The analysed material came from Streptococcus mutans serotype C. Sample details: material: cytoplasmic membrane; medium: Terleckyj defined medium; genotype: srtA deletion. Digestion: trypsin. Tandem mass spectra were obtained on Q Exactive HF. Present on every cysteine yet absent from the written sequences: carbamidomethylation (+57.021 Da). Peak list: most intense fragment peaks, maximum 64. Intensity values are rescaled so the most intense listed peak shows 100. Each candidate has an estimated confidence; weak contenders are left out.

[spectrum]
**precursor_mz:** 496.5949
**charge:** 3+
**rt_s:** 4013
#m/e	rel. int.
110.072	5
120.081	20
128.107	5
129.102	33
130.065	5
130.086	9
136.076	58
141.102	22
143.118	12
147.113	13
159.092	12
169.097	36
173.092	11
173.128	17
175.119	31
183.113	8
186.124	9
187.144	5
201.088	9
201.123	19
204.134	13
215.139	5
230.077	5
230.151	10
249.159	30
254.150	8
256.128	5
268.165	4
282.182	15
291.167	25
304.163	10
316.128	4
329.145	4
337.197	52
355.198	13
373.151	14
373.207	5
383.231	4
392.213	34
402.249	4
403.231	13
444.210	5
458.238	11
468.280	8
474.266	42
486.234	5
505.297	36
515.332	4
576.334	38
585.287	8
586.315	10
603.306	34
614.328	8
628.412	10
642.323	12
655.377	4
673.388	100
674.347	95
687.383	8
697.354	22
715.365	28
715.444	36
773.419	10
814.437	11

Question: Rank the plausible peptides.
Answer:
- VTATINDVAEAVER [very strong, 99%]

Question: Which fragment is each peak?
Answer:
- y6, 674.347
- y4, 474.266
- y5, 603.306
- y1, 175.119
- b7, 715.365
- b7-18, 697.354
- b2, 201.123
- a2, 173.128
- b4-18, 355.198
- y3, 403.231
- b8, 814.437
- y7, 773.419
- y2, 304.163
- b3-18, 254.150
- b5-18, 468.280
- b2-18, 183.113
- internal-TIND, 444.210
- b4, 373.207
- internal-NDV, 329.145